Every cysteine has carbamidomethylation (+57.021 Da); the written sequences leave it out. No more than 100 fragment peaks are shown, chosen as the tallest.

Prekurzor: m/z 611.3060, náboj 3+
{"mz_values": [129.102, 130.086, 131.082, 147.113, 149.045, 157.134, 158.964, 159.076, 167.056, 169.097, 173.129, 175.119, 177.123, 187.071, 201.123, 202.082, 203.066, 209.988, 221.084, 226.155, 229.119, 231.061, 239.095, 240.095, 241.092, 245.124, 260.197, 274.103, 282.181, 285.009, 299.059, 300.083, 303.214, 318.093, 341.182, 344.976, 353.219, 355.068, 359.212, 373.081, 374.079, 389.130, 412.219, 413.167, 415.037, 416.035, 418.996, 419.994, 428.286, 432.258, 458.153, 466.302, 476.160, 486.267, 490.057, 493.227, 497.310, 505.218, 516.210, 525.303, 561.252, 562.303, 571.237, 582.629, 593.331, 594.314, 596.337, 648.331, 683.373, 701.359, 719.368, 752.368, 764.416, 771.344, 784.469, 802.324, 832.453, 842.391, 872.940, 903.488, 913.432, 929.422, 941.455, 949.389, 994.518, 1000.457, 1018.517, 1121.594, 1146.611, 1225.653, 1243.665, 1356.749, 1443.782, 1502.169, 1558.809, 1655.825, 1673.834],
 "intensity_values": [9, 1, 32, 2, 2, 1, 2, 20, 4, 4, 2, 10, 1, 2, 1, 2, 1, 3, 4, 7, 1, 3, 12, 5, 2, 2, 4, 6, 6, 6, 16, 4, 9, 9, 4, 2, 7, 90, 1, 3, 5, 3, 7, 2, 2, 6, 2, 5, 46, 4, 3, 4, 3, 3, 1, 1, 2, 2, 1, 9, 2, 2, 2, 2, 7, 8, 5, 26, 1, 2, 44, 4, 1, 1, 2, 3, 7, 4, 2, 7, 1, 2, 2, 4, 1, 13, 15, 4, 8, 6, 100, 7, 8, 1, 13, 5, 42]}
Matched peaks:
- 175.119: y(1)
- 303.214: y(2)
- 432.258: y(3)
- 648.331: y(5)
- 719.368: y(6)
- 832.453: y(7)
- 903.488: y(8)
- 1018.517: y(9)
- 1146.611: y(10)
- 1243.665: y(11)
- 1356.749: y(12)
- 1443.782: y(13)
- 1558.809: y(14)
- 1673.834: y(15)
- 872.940: y(16)^2
- 159.076: b(2)
- 274.103: b(3)
- 389.130: b(4)
- 476.160: b(5)
- 929.422: b(9)
- 1000.457: b(10)
- 701.359: y(6)-H2O
- 1225.653: y(11)-H2O
- 1655.825: y(15)-H2O
- 458.153: b(5)-H2O
- 571.237: b(6)-H2O
- 131.082: a(2)
- 173.129: int SI-CO
- 187.071: int AD
- 201.123: int SI
- 203.066: int N[Deamidated]S
- 226.155: int PK
- 231.061: int DN[Deamidated]
- 300.083: int DN[Deamidated]S-H2O
- 318.093: int DN[Deamidated]S
- 341.182: int PKD
- 412.219: int PKDA
- 525.303: int PKDAI
- 596.337: int PKDAIA
Suggested sequence: SADN[Deamidated]SIPKDAIASEEKR, 0.99
Formula: C75H126N22O31
Calculated monoisotopic mass: 1830.8959 Da
Precursor error: +0.1 ppm
Backbone bonds with an ion: 15 of 16
Precursor neutral mass: 1830.896 Da
Order not fixed by the main ion series: S13-E14

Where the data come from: The sample was taken from Candidatus Nitrosocaldus cavascurensis. Sample details: material: cell membrane fraction; medium: freshwater medium with 1 mM ammonium chloride and 1 mM pyruvate; setting: bioreactor batch culture at 68 °C, pH 7.0; extract: n-dodecyl-beta-D-maltoside solubilized membrane proteins, blue-native PAGE gel bands. Cleaved with trypsin. The instrument used was Q Exactive HF. These are deconvoluted peaks, so an ion of higher charge, the precursor included, can appear at its 1+ m/z.